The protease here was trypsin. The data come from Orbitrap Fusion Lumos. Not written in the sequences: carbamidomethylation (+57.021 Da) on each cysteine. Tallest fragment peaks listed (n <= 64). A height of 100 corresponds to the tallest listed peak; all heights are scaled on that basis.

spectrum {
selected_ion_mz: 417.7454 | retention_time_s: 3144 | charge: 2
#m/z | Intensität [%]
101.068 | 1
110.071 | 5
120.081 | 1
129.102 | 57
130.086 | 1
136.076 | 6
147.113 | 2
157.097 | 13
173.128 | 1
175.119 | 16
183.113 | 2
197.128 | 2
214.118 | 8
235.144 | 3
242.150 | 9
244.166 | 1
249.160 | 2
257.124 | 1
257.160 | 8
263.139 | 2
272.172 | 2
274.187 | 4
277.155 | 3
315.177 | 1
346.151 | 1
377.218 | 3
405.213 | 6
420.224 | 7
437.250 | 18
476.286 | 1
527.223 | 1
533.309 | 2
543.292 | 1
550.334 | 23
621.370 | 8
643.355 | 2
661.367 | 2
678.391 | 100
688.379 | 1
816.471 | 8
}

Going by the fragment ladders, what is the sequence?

A precursor at m/z 417.7454 with charge 2+ means a neutral mass of 833.476 Da.

y series, C-terminal residue first, counted from water plus a proton (19.018):
y1 175.119: +156.101 = R
y2 274.187: +99.068 = V
y3 437.250: +163.063 = Y
y4 550.334: +113.084 = L/I
y5 621.370: +71.036 = A
y6 678.391: +57.021 = G
Last y ion to whole peptide (MH+): 156.09 = perhaps R, or G + V (order unknown)

b ladder from the N-terminus, baseline proton = 1.007:
b? 157.097: +156.090 = perhaps R, or G + V (order unknown)
b? 214.118: +57.021 = G

These singly charged ions give only part of the sequence: <gap 156.090>GALYVR. Leu and Ile weigh the same, so both are written L.

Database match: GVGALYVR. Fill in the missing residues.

156.090: GV, 156.090 by calculation
Whole peptide: calculated 833.476 Da, measured 833.476.

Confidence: very strong
Annotation: 129.10 (a2); 136.08 (imm(Y)); 157.10 (b2); 175.12 (y1); 214.12 (b3); 235.14 (int(YV-CO)); 242.15 (int(GAL)); 249.16 (int(LY-CO)); 257.16 (y2-NH3); 263.14 (int(YV)); 274.19 (y2); 277.16 (int(LY)); 405.21 (int(GALY)); 420.22 (y3-NH3); 437.25 (y3); 533.31 (y4-NH3); 543.29 (b6-H2O); 550.33 (y4); 621.37 (y5); 661.37 (y6-NH3); 678.39 (y6)